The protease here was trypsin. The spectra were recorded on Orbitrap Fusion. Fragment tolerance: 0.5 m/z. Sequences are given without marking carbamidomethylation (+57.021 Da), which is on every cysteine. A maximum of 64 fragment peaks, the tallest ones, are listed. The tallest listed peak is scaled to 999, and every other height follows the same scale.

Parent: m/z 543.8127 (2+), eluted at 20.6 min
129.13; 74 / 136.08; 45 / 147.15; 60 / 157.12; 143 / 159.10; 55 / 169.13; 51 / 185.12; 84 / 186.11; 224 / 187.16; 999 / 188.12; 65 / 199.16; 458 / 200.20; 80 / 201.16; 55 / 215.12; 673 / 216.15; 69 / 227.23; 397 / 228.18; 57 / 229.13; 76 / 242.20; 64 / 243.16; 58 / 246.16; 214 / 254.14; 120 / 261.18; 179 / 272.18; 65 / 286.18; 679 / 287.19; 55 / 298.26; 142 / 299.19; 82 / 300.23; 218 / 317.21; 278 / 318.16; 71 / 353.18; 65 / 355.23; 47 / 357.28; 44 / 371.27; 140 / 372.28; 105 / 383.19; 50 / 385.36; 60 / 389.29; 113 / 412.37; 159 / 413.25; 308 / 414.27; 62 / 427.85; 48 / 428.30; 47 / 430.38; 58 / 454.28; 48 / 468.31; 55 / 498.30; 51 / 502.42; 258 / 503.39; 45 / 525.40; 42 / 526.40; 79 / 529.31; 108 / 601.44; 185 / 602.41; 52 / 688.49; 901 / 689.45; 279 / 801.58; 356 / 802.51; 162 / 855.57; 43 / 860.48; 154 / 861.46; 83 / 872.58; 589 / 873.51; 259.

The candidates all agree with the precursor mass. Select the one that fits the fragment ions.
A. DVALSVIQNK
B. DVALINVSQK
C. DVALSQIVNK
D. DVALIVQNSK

A: DVALSVIQNK. Matching the b and y ions to the spectrum gives 10 for A, 6 for B, 8 for C and 6 for D.

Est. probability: 99%
Annotation:
129.13: y1-H2O
147.15: y1
187.16: a2
215.12: b2
261.18: y2
286.18: b3
371.27: a4 or y3-H2O
389.29: y3
468.31: b5-H2O
502.42: y4
503.39: y4+i
601.44: y5
602.41: y5+i
688.49: y6
689.45: y6+i
801.58: y7
802.51: y7+i
855.57: y8-NH3
872.58: y8
873.51: y8+i